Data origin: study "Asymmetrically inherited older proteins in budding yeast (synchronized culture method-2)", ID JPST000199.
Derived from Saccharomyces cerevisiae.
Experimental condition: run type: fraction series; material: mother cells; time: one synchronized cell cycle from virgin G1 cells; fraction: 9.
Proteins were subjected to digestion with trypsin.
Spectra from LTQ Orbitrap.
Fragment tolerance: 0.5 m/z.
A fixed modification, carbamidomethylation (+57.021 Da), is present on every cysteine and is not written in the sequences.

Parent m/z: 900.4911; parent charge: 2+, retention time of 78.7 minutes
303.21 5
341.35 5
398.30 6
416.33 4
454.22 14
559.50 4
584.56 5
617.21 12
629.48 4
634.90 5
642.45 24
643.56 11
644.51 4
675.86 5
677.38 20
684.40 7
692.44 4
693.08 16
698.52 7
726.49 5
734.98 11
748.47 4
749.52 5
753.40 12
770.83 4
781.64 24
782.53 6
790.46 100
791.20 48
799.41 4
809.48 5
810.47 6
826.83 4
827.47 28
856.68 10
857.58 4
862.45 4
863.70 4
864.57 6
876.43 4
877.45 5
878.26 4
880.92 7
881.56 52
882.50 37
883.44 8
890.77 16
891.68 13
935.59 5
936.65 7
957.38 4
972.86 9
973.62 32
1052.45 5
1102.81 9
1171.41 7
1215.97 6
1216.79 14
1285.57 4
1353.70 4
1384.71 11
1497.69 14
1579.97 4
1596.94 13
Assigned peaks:
748.47  y7
973.62  y9
1102.81  y10
1216.79  y11
1353.70  y12
677.38  y12²⁺
734.98  y13²⁺
791.20  y14²⁺
698.52  b6
827.47  b7
1052.45  b9
809.48  b7-H2O
810.47  b7-NH3
799.41  a7
ID: FAIDHNEPQLNVIVGK[Label:13C(6)] (prob. 99%)
Calculated mass: 1798.9673 Da | Error: +0.2 ppm | Intensity explained: 26% | Neutral mass: 1798.968 Da